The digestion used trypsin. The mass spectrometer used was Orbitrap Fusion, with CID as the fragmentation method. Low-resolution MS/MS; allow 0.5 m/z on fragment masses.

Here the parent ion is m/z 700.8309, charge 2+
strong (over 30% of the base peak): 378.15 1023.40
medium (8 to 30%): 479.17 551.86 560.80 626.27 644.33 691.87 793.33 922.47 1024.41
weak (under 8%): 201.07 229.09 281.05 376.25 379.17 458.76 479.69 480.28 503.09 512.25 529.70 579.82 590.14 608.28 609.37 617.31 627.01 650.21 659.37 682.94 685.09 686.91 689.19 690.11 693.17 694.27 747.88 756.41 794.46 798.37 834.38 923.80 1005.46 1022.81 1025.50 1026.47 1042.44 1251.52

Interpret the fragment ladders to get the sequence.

Taking the precursor at m/z 700.8309 with its charge of 2+, we get a neutral mass of 1399.647 Da.

For the y series, read from the C-terminus and start from water plus a proton (19.018):
y2 281.05: +262.03 = perhaps D + F, or D + M(+15.99), or M + M, or V + Y (order unknown)
y3 378.15: +97.10 = P
y4 479.17: +101.02 = T
y5 608.28: +129.11 = E
Remaining mass between the last y ion and MH+: 792.37 = a stretch of undetermined residues

b ladder as read from the N-terminus, with a proton (1.007) as the base:
b? 694.27: +693.26 = a stretch of undetermined residues
b? 793.33: +99.06 = V
b? 922.47: +129.14 = E
b? 1023.40: +100.93 = T
b? 1251.52: +228.12 = perhaps D + L/I, or E + V, or M + P, or N + N (order unknown)
The last b ion falls 131.12 short of MH+ minus water, which corresponds to M

Across the two ladders, b 1251.52 to the complement of y 281.05: 130.91 = M

So far the sequence reads {693.26}VETPMM, with masses in place of the unread parts.

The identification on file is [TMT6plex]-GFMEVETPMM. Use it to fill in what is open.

693.26 Da is [TMT6plex]-GFME, whose residues add up to 693.336.
The peptide's calculated mass is 1399.639 Da.

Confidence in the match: 99%
Assigned peaks:
ion	m/z
b7	1023.40
y3	378.15
precursor-H2O 2+	691.87
b6	922.47
b7 iso1	1024.41
y4	479.17
b5	793.33
y5	608.28
b9	1251.52
y3 iso1	379.17
b4	694.27
b7-H2O	1005.46
y5 iso1	609.37
y2	281.05
b5 iso1	794.46